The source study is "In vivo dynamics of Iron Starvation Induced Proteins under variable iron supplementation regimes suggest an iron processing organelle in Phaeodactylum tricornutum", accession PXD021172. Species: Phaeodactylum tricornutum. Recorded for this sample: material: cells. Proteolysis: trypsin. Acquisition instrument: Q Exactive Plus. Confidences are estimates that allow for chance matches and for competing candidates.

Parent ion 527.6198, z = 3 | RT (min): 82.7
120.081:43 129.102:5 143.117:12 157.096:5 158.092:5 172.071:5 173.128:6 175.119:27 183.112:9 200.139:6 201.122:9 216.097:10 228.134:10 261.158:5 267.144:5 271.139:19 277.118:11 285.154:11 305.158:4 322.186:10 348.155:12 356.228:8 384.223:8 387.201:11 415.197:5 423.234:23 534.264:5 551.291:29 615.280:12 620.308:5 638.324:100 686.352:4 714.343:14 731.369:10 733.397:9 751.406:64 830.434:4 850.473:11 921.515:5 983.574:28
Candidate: VGNLFEAVLSQTFR
Reliability: firm
Modifications: none
Precursor mass error: +1.1 ppm
Share of listed intensity explained: 87%
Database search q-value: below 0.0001
Protein's organism: Phaeodactylum tricornutum
Precursor neutral mass: 1579.838 Da
Stretches of unproven order: V1-G2, F5-E6
Peak identities:
120.081 43 Imm-F
129.102 5 a(2)
143.117 12 unknown
157.096 5 b(2)
158.092 5 y(1)-NH3
172.071 5 int(GN)
173.128 6 int(LS-CO)
175.119 27 y(1)
183.112 9 int(LS-H2O)
200.139 6 int(NL-CO)
201.122 9 int(LS)
216.097 10 int(SQ)
228.134 10 int(NL)
261.158 5 int(LF)
267.144 5 y(4)-H2O++
271.139 19 b(3)
277.118 11 int(FE)
285.154 11 int(GNL)
305.158 4 y(2)-NH3
322.186 10 y(2)
348.155 12 int(FEA)
356.228 8 a(4)
384.223 8 b(4)
387.201 11 unknown
415.197 5 unknown
423.234 23 y(3)
534.264 5 y(4)-NH3
551.291 29 y(4)
615.280 12 unknown
620.308 5 y(5)-H2O
638.324 100 y(5)
686.352 4 unknown
714.343 14 b(7)-NH3
731.369 10 b(7)
733.397 9 y(6)-H2O
751.406 64 y(6)
830.434 4 b(8)
850.473 11 y(7)
921.515 5 y(8)
983.574 28 unknown